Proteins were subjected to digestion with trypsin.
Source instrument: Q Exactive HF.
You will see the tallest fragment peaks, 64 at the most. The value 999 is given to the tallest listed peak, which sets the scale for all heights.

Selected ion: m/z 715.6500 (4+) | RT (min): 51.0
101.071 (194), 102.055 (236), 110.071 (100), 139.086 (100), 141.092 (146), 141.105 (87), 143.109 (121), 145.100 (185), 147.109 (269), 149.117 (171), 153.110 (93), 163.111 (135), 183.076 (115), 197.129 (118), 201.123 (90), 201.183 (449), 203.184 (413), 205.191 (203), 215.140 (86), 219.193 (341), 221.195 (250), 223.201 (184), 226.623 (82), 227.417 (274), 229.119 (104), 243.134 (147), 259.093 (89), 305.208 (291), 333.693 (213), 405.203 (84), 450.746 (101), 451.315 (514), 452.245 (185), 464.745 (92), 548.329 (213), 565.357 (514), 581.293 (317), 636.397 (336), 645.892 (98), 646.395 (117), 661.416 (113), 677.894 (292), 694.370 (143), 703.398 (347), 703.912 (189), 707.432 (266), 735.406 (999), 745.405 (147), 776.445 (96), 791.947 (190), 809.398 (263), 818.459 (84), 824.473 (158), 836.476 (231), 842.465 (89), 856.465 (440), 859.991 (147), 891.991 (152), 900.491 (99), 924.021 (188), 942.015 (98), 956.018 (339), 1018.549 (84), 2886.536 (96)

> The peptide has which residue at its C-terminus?
K, that is, lysine.

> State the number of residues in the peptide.
It contains 17 residues.

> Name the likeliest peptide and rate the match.
#1 (+304.21)-M(+15.99)EIDLK(+304.21)DLEAQIEAANK(+304.21), almost certain, 99%

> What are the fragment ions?
451.315: y1
565.357: y2
636.397: y3
707.432: y4
836.476: y5
452.245: b1
581.293: b2
694.370: b3
809.398: b4
677.894: b6 2+
735.406: b7 2+
791.947: b8 2+
856.465: b9 2+
891.991: b10 2+
956.018: b11 2+
548.329: y2-NH3
818.459: y5-H2O
745.405: b4-CH4SO
201.123: internal ID-CO
215.140: internal EI-CO
229.119: internal ID
243.134: internal EI
661.416: internal DLK(+304.21)
776.445: internal DLK(+304.21)D
101.071: Imm-Q
102.055: Imm-E

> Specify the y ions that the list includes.
y1, y2, y3, y4 and y5.

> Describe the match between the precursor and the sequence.
That is an error of -4.1 ppm, since the calculated m/z is 715.6530.

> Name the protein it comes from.
Myosin-10 (MYH10, A0A452F6C9), residues 1621 to 1637 (not unique: other genes encoding it, 3).

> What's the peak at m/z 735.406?
It is b7 2+ at m/z 735.406: the first 7 residues (MEIDLKD), charge 2+.